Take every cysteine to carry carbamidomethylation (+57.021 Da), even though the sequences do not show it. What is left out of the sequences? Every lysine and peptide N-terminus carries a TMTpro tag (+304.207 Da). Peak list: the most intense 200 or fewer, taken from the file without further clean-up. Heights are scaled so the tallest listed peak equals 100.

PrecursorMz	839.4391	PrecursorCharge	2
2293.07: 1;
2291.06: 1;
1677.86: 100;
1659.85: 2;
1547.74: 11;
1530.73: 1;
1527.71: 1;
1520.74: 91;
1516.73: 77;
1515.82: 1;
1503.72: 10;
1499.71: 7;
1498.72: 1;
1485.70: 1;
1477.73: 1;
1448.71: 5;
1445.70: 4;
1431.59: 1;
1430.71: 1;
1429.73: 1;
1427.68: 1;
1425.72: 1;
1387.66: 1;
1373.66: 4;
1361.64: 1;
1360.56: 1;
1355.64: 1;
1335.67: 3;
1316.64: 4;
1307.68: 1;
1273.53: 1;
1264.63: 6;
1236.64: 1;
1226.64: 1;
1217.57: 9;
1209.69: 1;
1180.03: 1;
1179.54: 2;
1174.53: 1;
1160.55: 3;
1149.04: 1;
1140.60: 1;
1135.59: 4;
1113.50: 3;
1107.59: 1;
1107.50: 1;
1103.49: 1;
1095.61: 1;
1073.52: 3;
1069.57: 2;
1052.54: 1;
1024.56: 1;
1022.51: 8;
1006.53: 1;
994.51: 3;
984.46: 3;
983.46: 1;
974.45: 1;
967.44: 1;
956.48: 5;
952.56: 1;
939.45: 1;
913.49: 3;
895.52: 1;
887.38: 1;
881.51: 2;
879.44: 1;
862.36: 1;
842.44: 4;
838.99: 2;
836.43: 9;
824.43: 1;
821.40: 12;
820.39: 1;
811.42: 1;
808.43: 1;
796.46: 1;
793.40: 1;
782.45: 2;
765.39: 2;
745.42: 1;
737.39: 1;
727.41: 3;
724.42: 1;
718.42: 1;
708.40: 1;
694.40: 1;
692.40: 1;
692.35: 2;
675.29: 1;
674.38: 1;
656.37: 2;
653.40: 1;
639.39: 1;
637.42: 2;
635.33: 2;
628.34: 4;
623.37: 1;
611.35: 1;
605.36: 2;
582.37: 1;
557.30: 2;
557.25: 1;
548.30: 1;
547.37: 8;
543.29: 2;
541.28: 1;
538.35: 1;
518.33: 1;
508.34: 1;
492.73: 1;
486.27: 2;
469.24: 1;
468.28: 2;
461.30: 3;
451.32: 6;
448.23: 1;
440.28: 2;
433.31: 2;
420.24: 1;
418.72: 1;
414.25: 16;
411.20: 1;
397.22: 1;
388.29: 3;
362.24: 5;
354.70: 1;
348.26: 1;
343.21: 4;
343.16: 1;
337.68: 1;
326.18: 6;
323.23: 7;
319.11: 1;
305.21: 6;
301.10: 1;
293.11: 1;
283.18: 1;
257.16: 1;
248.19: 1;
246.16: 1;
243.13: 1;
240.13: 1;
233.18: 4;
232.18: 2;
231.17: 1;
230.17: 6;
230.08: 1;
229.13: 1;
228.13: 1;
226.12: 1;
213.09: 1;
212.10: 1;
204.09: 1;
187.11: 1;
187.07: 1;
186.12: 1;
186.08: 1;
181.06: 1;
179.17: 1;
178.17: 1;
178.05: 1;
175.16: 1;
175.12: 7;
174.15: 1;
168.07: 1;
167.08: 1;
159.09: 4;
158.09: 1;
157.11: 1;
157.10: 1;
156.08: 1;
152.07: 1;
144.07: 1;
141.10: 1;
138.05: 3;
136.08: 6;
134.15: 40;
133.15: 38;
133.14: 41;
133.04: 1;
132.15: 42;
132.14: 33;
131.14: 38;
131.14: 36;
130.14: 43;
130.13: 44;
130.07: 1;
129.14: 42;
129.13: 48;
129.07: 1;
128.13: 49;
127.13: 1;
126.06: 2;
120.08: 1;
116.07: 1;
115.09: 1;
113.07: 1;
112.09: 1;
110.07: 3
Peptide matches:
1. GVGSCAWLEAPAR, probability 0.99
PTMs: only the fixed ones | Chemical formula: C67[13C]7H117N19[15N]2O21S | Monoisotopic mass: 1676.8629 Da | Mass error: +0.4 ppm | Protein match: Carbohydrate deacetylase (Ydjc, G3V683) | Position in protein: 167-179 | Organism: Rattus norvegicus | Measured neutral mass: 1676.864 Da | Order not shown by the fragments: none
Annotation: 1677.86 = prec | 128.13 = reporter | 129.13 = reporter | 130.13 = reporter | 130.14 = reporter | 132.15 = reporter | 129.14 = reporter | 133.14 = reporter | 134.15 = reporter | 133.15 = reporter | 131.14 = reporter | 131.14 = reporter | 132.14 = reporter | 414.25 = y4 | 836.43 = b6 | 1217.57 = y11 | 1022.51 = b7 | 175.12 = y1 | 1264.63 = b9 | 326.18 = y3-NH3 | 305.21 = tag ion | 362.24 = b1 | 343.21 = y3 | 159.09 = Imm-W | 842.44 = y7 | 1316.64 = y12 | 1135.59 = b8 | 461.30 = b2 | 1335.67 = b10 | 1160.55 = y10 | 913.49 = y8 | 994.51 = a7 | 1073.52 = y9 | 765.39 = b5 | 656.37 = y6 | 543.29 = y5 | 433.31 = a2 | 605.36 = b4 | 133.04 = Imm-C(cam) | 518.33 = b3 | 397.22 = y4-NH3 | 808.43 = a6 | 737.39 = a5 | 158.09 = y1-NH3 | 112.09 = Imm-R-NH3 | 229.13 = y2-NH3 | 127.13 = reporter | 157.11 = y1-H2O | 1236.64 = a9 | 246.16 = y2 | 301.10 = SCA-H2O internal | 319.11 = SCA internal | 1307.68 = a10 | 1107.59 = a8 | 240.13 = APA internal

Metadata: The sample material stems from Rattus norvegicus. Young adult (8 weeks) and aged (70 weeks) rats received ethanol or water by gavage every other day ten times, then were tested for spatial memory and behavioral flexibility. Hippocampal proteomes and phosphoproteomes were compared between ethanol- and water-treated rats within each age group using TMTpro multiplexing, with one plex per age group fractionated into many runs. The sample: material: hippocampus; time: aged (70 weeks old at start); tmt mix: ethanol gavage and water gavage rats; fraction: 3. Digestion of the proteins employed trypsin. The mass spectrometer was Q Exactive HF.